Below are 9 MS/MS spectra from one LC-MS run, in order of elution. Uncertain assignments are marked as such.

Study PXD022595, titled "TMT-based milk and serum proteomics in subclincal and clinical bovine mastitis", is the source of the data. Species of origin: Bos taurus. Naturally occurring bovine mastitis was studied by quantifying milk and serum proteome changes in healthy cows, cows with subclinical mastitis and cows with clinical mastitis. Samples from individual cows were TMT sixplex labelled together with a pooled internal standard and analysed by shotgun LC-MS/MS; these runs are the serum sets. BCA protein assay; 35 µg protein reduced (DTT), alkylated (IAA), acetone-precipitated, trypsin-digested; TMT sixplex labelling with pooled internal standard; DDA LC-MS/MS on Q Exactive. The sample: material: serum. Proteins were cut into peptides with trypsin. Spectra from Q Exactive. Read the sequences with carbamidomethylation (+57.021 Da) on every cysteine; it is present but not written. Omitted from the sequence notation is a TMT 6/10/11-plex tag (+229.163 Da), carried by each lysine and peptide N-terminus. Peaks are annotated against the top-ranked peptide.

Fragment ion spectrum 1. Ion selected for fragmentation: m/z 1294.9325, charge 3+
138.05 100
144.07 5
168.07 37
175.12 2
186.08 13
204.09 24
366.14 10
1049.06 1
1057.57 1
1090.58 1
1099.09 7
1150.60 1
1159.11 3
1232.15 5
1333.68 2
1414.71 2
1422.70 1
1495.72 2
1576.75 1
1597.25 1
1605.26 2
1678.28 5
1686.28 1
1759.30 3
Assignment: not identified
Neutral mass: 3881.776 Da

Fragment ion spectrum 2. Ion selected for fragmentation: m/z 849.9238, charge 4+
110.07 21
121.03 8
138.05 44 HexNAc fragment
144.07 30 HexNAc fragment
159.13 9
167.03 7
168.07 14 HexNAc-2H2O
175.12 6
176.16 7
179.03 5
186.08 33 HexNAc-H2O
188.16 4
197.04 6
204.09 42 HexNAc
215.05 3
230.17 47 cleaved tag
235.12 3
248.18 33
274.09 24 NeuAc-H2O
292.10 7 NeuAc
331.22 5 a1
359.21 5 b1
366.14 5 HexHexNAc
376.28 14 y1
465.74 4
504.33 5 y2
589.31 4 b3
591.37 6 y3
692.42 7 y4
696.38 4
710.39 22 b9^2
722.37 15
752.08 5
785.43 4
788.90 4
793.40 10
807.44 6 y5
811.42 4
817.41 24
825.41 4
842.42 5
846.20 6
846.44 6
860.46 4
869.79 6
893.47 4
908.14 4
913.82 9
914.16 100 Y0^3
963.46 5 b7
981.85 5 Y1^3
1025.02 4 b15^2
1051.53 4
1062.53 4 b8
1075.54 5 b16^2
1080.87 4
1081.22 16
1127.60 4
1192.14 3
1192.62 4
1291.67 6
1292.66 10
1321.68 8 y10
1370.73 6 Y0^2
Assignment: ETEASSEVKPTSTQDTSQK + O-linked sugar of composition HexNAc1Hex1NeuAc1 (+656.228 Da) (site open) (90%)
Neutral mass: 3395.666 Da

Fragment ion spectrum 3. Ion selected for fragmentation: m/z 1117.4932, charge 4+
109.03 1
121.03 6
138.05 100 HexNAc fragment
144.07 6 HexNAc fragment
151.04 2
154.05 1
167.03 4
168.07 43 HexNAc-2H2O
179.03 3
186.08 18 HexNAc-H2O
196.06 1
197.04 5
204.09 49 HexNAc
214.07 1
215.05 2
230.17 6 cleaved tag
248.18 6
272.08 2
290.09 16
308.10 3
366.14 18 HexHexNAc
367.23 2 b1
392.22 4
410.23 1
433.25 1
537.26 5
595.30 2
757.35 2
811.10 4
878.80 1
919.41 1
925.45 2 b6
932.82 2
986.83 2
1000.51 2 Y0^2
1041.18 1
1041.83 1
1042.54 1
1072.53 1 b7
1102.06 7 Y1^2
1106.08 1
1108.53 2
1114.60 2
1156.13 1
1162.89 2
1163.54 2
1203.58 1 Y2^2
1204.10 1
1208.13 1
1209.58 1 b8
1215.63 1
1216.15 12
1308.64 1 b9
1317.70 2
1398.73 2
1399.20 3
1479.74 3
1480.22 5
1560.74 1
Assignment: HTEQAEFHVSDNK carrying about 2467 Da of N-glycan of unsettled composition (90%)
Neutral mass: 4465.944 Da

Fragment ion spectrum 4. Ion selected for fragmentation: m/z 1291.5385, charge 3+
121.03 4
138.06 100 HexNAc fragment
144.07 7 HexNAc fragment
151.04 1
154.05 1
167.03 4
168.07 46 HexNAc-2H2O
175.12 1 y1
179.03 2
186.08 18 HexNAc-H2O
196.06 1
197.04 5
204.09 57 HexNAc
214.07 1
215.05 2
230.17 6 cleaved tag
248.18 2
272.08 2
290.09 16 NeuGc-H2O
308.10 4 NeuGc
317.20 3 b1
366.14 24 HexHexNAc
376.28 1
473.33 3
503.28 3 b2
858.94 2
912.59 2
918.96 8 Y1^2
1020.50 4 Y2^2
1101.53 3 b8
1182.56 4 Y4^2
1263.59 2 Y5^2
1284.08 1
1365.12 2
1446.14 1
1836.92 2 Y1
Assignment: SWPAVGN(HexNAc4Hex5NeuGc2)CSSAIR with an M+2 precursor (90%)
Neutral mass: 3871.594 Da (M+2 peak)
Residues the ladder does not order: P3-C8, S9-I12

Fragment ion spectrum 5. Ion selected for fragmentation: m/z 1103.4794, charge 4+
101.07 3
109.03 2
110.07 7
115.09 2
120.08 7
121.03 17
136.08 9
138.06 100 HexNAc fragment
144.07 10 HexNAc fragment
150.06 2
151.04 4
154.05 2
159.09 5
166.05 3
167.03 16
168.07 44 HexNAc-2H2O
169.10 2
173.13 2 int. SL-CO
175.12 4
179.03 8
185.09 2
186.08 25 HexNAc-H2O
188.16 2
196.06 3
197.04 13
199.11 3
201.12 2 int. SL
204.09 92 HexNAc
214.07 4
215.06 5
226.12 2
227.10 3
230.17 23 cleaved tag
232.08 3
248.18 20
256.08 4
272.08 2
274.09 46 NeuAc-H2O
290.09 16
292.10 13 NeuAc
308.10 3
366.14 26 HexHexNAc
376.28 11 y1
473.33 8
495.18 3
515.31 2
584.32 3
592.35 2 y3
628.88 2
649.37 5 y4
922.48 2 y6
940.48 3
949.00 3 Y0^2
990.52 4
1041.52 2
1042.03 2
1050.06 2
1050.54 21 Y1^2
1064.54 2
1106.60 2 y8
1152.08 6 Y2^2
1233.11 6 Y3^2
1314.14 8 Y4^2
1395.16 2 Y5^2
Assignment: NSSLCALCIGSEK carrying about 2514 Da of N-glycan of unsettled composition (90%)
Neutral mass: 4409.888 Da

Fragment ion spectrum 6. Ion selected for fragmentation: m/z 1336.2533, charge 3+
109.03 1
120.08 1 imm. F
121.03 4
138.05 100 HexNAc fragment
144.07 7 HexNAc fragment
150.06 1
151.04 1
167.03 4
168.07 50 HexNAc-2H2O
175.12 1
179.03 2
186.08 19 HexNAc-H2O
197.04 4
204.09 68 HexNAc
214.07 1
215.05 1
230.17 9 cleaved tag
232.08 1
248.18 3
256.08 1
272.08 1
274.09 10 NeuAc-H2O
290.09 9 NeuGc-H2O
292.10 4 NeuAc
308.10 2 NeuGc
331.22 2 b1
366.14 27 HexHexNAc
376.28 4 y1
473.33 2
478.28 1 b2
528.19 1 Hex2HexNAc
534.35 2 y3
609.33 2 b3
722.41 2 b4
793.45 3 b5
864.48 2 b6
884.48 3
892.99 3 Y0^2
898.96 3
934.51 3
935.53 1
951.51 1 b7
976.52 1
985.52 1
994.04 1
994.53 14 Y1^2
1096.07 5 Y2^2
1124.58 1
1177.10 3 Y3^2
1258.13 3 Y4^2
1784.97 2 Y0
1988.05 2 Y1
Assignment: TFMLAASWN(HexNAc4Hex5NeuAc1NeuGc1)GTK with an M+1 precursor (90%)
Neutral mass: 4005.738 Da (M+1 peak)
Residues the ladder does not order: W8-N9, G10-T11

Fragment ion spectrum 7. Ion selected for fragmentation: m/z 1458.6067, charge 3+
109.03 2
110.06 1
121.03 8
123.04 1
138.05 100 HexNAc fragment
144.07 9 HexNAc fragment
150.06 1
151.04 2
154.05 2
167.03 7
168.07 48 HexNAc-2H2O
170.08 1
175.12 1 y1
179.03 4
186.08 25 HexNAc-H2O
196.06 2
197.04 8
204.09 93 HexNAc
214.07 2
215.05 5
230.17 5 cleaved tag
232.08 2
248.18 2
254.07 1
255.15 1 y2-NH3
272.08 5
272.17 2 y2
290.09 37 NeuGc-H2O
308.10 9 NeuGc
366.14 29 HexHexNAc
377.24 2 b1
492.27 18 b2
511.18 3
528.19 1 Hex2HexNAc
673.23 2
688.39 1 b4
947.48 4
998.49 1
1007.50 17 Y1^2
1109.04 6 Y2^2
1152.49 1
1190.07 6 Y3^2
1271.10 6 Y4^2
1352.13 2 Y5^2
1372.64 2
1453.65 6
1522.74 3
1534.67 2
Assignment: FDPVTGEVN(HexNAc4Hex7NeuGc2)STYPR with an M+2 precursor (90%)
Neutral mass: 4372.798 Da (M+2 peak)
Residues the ladder does not order: P3-V4, T5-Y12

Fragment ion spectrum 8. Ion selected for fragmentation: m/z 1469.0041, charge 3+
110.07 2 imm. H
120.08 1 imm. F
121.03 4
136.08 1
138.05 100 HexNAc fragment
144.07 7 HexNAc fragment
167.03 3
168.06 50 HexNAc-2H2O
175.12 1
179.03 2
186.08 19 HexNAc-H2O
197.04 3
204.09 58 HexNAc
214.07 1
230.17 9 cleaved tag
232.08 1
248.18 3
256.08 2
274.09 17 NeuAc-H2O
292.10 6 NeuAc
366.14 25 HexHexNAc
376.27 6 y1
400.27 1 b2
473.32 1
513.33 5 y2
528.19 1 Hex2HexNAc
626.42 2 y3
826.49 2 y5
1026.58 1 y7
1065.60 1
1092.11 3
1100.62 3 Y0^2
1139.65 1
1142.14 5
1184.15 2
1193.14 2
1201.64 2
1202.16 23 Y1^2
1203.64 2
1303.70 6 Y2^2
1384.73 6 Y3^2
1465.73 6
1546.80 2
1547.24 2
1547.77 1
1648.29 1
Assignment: GLGFN(HexNAc4Hex5NeuAc2)LTELAEAEIHK (90%)
Neutral mass: 4403.990 Da
Residues the ladder does not order: G1-L2, G3-L9, A10-E11, A12-E13

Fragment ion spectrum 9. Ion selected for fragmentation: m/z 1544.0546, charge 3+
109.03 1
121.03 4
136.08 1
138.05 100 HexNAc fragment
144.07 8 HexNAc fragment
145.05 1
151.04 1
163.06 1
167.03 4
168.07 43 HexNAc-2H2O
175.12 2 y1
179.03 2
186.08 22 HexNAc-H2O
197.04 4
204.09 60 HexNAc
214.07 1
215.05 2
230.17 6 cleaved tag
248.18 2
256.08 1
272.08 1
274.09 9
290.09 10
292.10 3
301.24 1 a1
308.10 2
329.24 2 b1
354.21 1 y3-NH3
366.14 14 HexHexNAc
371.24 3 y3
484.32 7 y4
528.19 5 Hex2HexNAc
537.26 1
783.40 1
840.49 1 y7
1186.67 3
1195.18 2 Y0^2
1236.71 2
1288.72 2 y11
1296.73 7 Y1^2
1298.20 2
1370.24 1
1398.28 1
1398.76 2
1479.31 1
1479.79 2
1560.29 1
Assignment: VTNETLTLTFTVLQDIPVR plus an N-glycan near 2239 Da; its composition is open, taking the precursor as the M+2 isotope peak (90%)
Neutral mass: 4629.142 Da